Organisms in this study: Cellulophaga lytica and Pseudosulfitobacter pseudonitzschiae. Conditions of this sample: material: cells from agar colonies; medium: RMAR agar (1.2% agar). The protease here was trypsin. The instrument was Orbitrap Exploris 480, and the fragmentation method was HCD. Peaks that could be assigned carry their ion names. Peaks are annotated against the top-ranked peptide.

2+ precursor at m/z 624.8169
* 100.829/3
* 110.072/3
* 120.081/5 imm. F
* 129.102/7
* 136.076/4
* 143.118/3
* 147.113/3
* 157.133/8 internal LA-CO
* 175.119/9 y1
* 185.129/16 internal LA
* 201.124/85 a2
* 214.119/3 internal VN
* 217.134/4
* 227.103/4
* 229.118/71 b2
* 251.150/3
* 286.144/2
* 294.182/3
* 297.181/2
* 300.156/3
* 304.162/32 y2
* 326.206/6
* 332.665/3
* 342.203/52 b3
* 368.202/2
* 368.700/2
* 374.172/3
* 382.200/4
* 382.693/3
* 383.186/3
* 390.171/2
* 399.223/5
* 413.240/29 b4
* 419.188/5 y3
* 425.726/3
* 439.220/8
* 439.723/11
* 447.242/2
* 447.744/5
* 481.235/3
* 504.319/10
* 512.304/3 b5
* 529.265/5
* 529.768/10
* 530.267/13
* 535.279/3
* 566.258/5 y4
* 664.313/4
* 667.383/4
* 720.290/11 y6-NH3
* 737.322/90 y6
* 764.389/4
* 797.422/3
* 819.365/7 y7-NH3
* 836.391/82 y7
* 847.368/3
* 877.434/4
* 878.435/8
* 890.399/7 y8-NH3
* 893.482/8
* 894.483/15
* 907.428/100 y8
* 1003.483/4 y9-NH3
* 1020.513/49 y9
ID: DILAVNGFDER
Assignment confidence: 99%
Modified residues: none; Molecular formula: C54H85N15O19; Precursor error: +3.7 ppm; Intensity explained: 77%; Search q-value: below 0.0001; From protein: Glycosyl transferase family 2 (Celly_0078, F0RFH1); Organism: Cellulophaga lytica; Residues the ladder does not order: D1-I2, N6-G7
Likely also present: IHFHEVNVPEYPLFK (3+), giving y1 = 147.11, b2 = 251.15, y2 = 294.18, y4 = 504.32, b4 = 535.28, y5 = 667.38, b7 = 877.43, y7 = 893.48